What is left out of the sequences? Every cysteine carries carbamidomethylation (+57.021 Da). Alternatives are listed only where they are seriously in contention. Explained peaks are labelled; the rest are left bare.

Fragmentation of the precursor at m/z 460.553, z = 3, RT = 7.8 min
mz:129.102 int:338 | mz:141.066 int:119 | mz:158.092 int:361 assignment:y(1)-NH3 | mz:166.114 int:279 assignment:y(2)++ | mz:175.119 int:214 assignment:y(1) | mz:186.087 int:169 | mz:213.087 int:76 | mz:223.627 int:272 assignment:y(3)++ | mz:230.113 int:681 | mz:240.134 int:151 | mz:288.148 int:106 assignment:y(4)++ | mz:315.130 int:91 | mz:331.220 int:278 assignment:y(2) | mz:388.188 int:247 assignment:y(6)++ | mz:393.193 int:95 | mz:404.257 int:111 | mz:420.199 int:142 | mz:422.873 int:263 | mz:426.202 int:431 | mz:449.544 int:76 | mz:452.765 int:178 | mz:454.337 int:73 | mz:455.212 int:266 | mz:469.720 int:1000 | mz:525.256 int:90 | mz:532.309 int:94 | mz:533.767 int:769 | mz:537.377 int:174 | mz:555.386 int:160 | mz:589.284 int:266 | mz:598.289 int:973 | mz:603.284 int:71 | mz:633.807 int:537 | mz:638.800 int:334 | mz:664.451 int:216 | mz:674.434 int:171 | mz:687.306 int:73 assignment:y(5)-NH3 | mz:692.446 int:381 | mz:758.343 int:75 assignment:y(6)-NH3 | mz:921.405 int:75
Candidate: FSLQEAET[Formyl]DRR
Confidence in the match: 90%
Monoisotopic mass: 1378.6477 Da
Explained intensity: 18%
Bonds covered: 5 of 10
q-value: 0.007
Protein match: Protocadherin Fat 4 (FAT4, Q6V0I7)
Observed mass: 1378.637 Da
Residues the ladder does not order: F1-E5, A6-E7

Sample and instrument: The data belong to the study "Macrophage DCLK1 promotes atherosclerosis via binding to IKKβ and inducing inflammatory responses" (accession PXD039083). organism=Homo sapiens. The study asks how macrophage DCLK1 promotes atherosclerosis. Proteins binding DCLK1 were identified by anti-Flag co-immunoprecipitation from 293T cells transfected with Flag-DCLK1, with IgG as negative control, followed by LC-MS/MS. Experimental condition: strain: HEK293T; material: cell lysate immunoprecipitate; genotype: Flag-DCLK1 overexpression; extract: co-immunoprecipitation. Proteolysis was carried out with trypsin. Spectra were recorded on Q Exactive Plus using HCD fragmentation.